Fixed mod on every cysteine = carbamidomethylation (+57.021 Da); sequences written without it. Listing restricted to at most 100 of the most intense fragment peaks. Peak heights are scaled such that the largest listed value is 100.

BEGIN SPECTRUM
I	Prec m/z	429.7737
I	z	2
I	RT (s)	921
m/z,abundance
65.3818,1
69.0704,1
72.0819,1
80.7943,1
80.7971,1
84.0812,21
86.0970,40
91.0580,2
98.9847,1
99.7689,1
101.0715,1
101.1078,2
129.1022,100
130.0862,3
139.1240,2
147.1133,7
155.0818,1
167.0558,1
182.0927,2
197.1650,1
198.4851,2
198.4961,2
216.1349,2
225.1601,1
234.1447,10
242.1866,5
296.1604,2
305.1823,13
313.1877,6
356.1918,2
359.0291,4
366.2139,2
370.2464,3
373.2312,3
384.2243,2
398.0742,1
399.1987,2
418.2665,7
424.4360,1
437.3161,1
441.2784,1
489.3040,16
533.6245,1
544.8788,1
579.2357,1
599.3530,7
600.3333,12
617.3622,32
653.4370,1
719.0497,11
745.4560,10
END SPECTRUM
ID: IKQAIASK
P(correct): 99%
Modifications: none | Calculated mass: 857.5335 Da | Matched intensity: 86% | Cleavages seen: 7 of 7 | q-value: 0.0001 | Observed mass: 857.533 Da
Annotated peaks: [(84.08, "K-NH3 immonium"), (86.10, "L/I immonium"), (101.07, "Q immonium"), (101.11, "K immonium"), (129.10, "y1-H2O"), (130.09, "y1-NH3"), (147.11, "y1"), (216.13, "y2-H2O"), (225.16, "b2-NH3"), (234.14, "y2"), (242.19, "b2"), (305.18, "y3"), (313.19, "int QAI"), (370.25, "b3"), (373.23, "y7 2+"), (384.22, "int QAIA"), (418.27, "y4"), (441.28, "b4"), (489.30, "y5"), (599.35, "y6-H2O"), (600.33, "y6-NH3"), (617.36, "y6"), (745.46, "y7")]

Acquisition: The biological source of the sample is Schistosoma mansoni. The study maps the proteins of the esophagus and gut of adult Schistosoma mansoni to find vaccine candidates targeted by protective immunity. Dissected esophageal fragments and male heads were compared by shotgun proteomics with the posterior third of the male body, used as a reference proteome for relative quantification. The enzyme used for digestion was trypsin.